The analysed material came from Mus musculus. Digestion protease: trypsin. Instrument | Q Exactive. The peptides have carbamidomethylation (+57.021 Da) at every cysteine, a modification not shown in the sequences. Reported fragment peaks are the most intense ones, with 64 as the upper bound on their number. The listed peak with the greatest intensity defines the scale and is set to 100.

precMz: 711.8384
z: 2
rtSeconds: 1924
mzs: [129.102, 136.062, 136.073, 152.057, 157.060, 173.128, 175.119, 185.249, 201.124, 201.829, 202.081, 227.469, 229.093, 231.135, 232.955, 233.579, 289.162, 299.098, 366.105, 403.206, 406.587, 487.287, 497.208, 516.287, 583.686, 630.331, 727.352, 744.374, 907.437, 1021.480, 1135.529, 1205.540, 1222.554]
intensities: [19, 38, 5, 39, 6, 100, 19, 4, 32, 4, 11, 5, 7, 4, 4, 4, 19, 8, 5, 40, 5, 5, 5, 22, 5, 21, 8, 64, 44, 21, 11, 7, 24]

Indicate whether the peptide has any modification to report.
None.

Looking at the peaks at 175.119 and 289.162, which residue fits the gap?
The two peaks differ by 114.043; this matches asparagine (N), residue mass 114.043.

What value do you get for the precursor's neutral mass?
1421.662 Da, the result of (m/z minus 1.00728) times 2.

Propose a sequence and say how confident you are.
SLSNNYNNINNR
P(correct): 99%

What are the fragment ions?
173.13 is a2; 175.12 is y1; 201.12 is b2; 202.08 is internal SN; 229.09 is internal NN; 289.16 is y2; 403.21 is y3; 516.29 is y4; 630.33 is y5; 727.35 is y6-NH3; 744.37 is y6; 907.44 is y7; 1021.48 is y8; 1135.53 is y9; 1222.55 is y10

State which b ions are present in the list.
b2.